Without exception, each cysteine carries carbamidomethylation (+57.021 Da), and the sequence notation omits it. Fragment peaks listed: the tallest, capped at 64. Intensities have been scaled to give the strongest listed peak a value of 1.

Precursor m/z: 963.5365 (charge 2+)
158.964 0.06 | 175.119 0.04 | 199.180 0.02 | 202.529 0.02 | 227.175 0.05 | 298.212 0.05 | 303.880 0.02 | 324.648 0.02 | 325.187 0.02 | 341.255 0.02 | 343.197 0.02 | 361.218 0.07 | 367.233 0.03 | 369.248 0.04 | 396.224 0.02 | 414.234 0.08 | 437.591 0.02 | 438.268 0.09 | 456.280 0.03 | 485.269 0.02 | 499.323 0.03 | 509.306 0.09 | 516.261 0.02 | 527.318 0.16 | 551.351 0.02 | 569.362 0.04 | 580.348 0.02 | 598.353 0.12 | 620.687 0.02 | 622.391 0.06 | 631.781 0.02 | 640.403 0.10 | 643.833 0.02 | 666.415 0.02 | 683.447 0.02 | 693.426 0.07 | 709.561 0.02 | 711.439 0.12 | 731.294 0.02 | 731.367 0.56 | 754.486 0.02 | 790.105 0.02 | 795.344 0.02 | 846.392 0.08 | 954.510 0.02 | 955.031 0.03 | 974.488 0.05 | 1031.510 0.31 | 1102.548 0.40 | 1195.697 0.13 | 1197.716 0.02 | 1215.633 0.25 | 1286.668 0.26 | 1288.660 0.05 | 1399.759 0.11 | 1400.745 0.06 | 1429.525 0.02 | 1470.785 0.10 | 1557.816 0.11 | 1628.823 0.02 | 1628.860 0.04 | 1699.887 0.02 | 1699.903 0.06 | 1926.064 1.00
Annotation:
y1 +R	175.119
y3 +SV	361.218
y7	731.367
y8 +D	846.392
y9 +K	974.488
y10 +G	1031.510
y10^2+	516.261
y11 +A	1102.548
y12 +I	1215.633
y13 +A	1286.668
y13^2+	643.833
y14 +L	1399.759
y15 +A	1470.785
y16 +S	1557.816
y17 +A	1628.860
y18 +A	1699.903
b2 +LL	227.175
b3 +A	298.212
b4 +A	369.248
b5 +S	456.280
b6 +A	527.318
b7 +L	640.403
b8 +A	711.439
b13	1195.697
b13^2+	598.353
b5-H2O	438.268
b6-H2O	509.306
b7-H2O	622.391
b8-H2O	693.426
a2	199.180
a4	341.255
a6	499.323
a8	683.447
p-NH3^2+	955.031
p	1926.064
int. LAAS	343.197
Peptide candidates:
1. LLAASALAIAGKDPASDSVR [0.99]
Mods: none
Intensity explained: 87%
Bonds covered: 14 of 19

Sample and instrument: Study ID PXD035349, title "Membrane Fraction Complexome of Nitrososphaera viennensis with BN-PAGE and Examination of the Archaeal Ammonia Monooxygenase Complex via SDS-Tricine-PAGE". Taxon: Nitrososphaera viennensis EN76. The sample: strain: EN76; material: membrane fraction; medium: freshwater medium with ammonium chloride and pyruvate; setting: continuous bioreactor culture; extract: n-dodecyl-beta-D-maltoside solubilised membrane proteins, gel bands. Proteins were proteolysed with trypsin. The data come from Q Exactive HF. Multiply charged fragments may be listed at their singly charged m/z, since the data were charge-deconvoluted.